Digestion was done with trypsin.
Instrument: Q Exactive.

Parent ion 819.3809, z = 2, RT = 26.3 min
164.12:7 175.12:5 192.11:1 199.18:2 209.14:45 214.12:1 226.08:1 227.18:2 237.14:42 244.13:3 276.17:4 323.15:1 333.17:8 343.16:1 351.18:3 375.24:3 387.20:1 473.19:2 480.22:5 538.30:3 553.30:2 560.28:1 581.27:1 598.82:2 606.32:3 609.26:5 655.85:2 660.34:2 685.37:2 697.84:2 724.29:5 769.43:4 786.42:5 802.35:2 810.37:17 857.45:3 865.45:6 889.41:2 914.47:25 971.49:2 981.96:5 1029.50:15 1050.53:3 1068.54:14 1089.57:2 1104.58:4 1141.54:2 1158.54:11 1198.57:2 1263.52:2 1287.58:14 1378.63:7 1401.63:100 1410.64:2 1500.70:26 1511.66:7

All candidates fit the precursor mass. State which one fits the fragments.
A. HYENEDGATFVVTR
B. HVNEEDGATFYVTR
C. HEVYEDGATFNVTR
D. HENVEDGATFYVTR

Answer: B
Matches among the b and y ions: 5 for A, 19 for B, 6 for C and 15 for D.

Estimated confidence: 99%
Peak identities: [(175.12, "y(1) +R"), (276.17, "y(2) +T"), (375.24, "y(3) +V"), (538.30, "y(4) +Y"), (685.37, "y(5) +F"), (786.42, "y(6) +T"), (857.45, "y(7) +A"), (914.47, "y(8) +G"), (1029.50, "y(9) +D"), (1158.54, "y(10) +E"), (1287.58, "y(11) +E"), (1401.63, "y(12) +N"), (1500.70, "y(13) +V"), (237.14, "b(2) +HV"), (351.18, "b(3) +N"), (480.22, "b(4) +E"), (609.26, "b(5) +E"), (724.29, "b(6) +D"), (1263.52, "b(11)"), (333.17, "b(3)-H2O"), (209.14, "a(2)"), (581.27, "a(5)"), (810.37, "parent-H2O^2+"), (214.12, "internal-VN"), (343.16, "internal-VNE")]